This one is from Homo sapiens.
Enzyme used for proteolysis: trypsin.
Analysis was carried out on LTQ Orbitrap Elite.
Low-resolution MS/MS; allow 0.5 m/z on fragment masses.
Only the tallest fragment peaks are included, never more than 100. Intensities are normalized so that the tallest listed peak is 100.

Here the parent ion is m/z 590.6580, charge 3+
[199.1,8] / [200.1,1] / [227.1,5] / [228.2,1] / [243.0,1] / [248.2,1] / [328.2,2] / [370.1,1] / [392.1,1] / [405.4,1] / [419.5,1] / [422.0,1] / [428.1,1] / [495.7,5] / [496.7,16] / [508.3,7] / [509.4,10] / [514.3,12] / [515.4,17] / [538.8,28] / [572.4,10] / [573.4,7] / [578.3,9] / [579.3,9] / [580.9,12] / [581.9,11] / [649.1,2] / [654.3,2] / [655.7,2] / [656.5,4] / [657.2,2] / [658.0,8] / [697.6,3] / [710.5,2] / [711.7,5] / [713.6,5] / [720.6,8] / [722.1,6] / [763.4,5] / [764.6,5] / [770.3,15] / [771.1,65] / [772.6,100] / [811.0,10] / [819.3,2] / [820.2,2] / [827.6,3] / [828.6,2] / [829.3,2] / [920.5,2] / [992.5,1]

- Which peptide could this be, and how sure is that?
    LITQTFSHHNQLAQK(+4) (0.99)

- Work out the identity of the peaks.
  199.1 -> a2 | 227.1 -> b2 | 509.4 -> y13-H2O+++ | 515.4 -> y13+++ | 654.3 -> b11++ | 658.0 -> y11++ | 722.1 -> y12++ | 772.6 -> y13++

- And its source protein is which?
  Nuclear migration protein nudC (NUDC, Q9Y266), residues 54 to 68.

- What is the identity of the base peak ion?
  That's y13++ at m/z 772.6, in other words the last 13 residues (TQTFSHHNQLAQK), charge 2+.

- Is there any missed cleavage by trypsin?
  None present.